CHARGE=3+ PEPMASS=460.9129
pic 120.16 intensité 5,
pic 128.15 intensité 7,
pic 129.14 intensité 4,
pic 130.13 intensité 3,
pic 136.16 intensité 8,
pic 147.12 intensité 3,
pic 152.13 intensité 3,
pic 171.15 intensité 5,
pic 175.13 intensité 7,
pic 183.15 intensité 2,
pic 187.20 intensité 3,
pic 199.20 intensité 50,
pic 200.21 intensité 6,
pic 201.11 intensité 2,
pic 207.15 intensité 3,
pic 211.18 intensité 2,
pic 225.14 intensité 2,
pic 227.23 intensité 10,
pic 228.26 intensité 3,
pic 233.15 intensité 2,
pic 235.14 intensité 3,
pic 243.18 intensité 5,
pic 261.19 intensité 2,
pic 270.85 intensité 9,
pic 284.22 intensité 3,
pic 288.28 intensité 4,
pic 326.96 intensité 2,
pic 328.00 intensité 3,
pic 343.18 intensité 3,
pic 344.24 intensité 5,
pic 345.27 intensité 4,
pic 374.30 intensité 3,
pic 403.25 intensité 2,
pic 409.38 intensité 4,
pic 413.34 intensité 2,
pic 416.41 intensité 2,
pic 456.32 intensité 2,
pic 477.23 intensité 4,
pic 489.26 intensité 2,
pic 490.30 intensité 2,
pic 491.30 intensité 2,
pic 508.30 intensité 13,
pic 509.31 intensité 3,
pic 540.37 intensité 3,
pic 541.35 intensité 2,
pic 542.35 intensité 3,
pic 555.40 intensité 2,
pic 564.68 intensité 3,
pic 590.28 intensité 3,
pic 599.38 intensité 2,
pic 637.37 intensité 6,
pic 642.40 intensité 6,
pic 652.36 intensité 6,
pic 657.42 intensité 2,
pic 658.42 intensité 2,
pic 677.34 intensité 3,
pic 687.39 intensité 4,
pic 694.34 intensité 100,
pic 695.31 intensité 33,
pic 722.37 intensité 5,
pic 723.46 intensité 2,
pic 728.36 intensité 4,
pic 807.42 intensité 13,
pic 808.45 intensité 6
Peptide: (ac)-RTLEGELHDLR
Estimated confidence: leaning
Could also be: none close
Ions assigned:
199.20	b1
270.85	y4++
175.13	y1
171.15	a1
288.28	y2
728.36	b6
540.37	y4
542.35	b4
403.25	y3
413.34	b3
599.38	b5

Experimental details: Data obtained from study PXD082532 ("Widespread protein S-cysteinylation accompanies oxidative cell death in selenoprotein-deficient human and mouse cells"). Species in the dataset: Homo sapiens and Mus musculus. The sample: extract: in-gel tryptic digest. Digested with trypsin. MS2 spectra: HCD, acquired on Orbitrap Fusion Lumos. MS2 resolution: low (0.5 m/z tolerance).